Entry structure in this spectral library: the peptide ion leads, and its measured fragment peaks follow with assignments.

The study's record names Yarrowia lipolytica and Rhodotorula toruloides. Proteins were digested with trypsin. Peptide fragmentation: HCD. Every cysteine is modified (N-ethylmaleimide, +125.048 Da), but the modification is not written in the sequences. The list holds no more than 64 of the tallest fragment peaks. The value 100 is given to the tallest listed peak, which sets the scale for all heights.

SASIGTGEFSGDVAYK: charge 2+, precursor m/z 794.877
129.101 3 y1-H2O
130.086 3 y1-NH3
131.081 10 a2
136.075 4 imm(Y)
136.725 3
136.737 2
147.112 9 y1
155.117 3
159.075 14 b2
173.127 18 internal SI-CO
178.317 4
187.070 2 internal GE
201.085 2
201.122 6 internal SI
218.112 3 a3
228.097 26 b3-H2O
246.107 31 b3
258.144 3 internal SIG
285.118 2
310.175 12 y2
313.186 11
323.171 3
331.197 7 a4
341.181 16 b4-H2O
353.177 3
359.193 3 b4
370.209 2
380.194 3
381.212 11 y3
398.203 3 b5-H2O
480.281 13 y4
481.240 3
499.251 4 b6-H2O
532.243 2
597.777 2
606.778 11 y12-H2O++
652.329 12 y6
663.322 7 y13-H2O++
672.327 4 y13++
685.314 3 b8-H2O
697.829 3
706.835 6 y14-H2O++
739.362 20 y7
763.333 3
772.368 3
776.871 7
785.875 8 p-H2O++
786.363 3 p-NH3++
832.352 4
850.363 3
886.428 31 y8
903.379 3
921.409 2
1015.474 14 y9
1066.454 3
1072.492 49 y10
1084.474 3
1155.539 3 y11-H2O
1173.540 28 y11
1212.552 21 y12-H2O
1230.234 3
1230.561 100 y12
1230.892 2
1343.644 7 y13
Estimated confidence: 0.99

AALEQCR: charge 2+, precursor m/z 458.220
110.070 7
115.085 38 a2
120.080 20
129.101 11
130.064 5
130.085 7
136.076 5
136.854 4
143.080 19 b2
147.112 18
157.132 13
173.092 9
175.118 22 y1
178.313 28
178.332 9
185.616 6
201.086 8
205.845 5
211.143 7
215.137 17 internal LE-CO
220.298 5
229.145 8
235.020 6
243.133 11 internal LE
256.164 7 b3
278.868 8
378.794 8
387.183 28 y5++
403.174 11 y2
448.763 10
519.273 19
531.233 52 y3
638.349 6
642.266 9 y4-H2O
652.295 7
660.275 96 y4
688.350 6
714.375 11
773.359 100 y5
784.372 7
785.418 13
801.400 9
815.417 6
844.397 21 y6
Estimated confidence: 0.99

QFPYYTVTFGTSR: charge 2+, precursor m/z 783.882
120.080 5 imm(F)
169.322 5
171.822 5
178.318 29
178.333 6
185.092 5
198.487 5
212.102 6
216.783 6
230.128 15
231.113 14
233.129 10 internal PY-CO
248.138 28 a2
258.123 14 b2-H2O
261.123 15 internal PY
276.133 10 b2
282.608 7
356.159 11 b3-NH3
646.317 21 y11++
668.333 24 y6
767.403 17 y7
769.416 13
774.384 11
774.875 37 p-H2O++
868.448 31 y8
1031.511 36 y9
1175.590 7
1194.559 16
1291.626 100 y11
Estimated confidence: 0.99